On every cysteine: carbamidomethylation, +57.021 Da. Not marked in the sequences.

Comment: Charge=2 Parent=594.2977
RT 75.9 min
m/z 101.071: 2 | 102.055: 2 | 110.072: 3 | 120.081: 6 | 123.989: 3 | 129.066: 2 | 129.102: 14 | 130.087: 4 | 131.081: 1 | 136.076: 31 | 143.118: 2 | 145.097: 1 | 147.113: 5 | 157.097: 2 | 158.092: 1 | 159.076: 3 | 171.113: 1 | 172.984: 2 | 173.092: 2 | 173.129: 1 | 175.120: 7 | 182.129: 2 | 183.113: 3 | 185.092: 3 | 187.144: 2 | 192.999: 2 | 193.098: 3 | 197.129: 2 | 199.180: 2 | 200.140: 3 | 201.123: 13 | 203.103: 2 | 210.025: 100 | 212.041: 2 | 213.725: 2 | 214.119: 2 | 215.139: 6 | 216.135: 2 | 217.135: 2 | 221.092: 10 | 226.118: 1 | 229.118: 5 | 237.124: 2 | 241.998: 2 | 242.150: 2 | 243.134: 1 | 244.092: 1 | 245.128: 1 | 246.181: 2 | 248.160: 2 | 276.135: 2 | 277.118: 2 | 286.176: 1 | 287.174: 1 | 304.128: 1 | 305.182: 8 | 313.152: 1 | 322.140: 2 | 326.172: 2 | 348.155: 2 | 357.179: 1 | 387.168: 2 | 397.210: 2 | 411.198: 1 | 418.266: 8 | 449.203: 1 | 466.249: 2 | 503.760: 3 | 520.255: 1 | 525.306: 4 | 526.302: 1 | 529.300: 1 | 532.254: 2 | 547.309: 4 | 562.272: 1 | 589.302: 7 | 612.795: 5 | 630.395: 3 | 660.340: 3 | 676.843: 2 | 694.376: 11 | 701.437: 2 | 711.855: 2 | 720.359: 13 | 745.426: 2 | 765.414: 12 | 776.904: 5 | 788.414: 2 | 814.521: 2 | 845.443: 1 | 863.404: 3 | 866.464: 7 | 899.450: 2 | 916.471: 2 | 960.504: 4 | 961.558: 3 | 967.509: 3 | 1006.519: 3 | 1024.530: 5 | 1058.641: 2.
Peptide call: YGTTAFE[Methyl]VGTK 40% / none of these 60%
Precursor neutral mass: 1186.581 Da
Assigned peaks: [(120.081, "imm. F"), (129.102, "y1-H2O"), (130.087, "y1-NH3"), (136.076, "imm. Y"), (147.113, "y1"), (193.098, "a2"), (221.092, "b2"), (248.160, "y2"), (287.174, "y3-H2O"), (304.128, "b3-H2O"), (305.182, "y3"), (322.140, "b3"), (503.760, "y10-H2O++"), (529.300, "y5-H2O"), (547.309, "y5"), (694.376, "y6"), (765.414, "y7"), (866.464, "y8"), (967.509, "y9"), (1006.519, "y10-H2O"), (1024.530, "y10")]

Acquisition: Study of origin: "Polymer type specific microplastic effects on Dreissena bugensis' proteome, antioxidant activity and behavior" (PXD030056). Sample: Dreissena rostriformis bugensis. Sample conditions: material: digestive gland. Digest: trypsin. Tandem mass spectra were obtained on Q Exactive HF-X.